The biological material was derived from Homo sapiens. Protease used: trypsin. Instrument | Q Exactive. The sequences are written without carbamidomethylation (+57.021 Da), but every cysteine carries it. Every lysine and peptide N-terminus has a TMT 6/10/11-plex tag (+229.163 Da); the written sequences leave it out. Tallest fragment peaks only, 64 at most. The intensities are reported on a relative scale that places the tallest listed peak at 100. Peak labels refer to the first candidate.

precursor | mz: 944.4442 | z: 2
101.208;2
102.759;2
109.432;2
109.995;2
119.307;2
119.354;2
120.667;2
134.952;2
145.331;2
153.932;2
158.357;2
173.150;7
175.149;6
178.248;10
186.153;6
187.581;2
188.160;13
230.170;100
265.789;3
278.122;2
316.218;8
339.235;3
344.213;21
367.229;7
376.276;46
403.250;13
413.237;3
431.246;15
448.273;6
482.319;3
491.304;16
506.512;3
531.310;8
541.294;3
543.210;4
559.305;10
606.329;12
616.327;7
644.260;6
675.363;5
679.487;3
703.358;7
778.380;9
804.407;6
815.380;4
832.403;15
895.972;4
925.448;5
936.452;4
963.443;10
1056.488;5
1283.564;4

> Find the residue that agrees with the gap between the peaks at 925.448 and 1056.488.
The match is methionine (M): gap 131.040, residue mass 131.040.

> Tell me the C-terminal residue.
It is lysine (K).

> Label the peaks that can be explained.
376.276 (y(1)), 491.304 (y(2)), 606.329 (y(3)), 778.380 (y(5)), 925.448 (y(6)), 1056.488 (y(7)), 344.213 (b(1)), 431.246 (b(2)), 559.305 (b(3)), 616.327 (b(4)), 703.358 (b(5)), 832.403 (b(6)), 963.443 (b(7)), 413.237 (b(2)-H2O), 541.294 (b(3)-H2O), 815.380 (b(6)-NH3), 316.218 (a(1)), 403.250 (a(2)), 531.310 (a(3)), 675.363 (a(5)), 804.407 (a(6)), 230.170 (cleaved tag)

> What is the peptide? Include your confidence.
NSQGSEMFGDDDK [high, 99%]

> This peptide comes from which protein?
Desmoplakin (DSP, P15924), residues 593 to 605.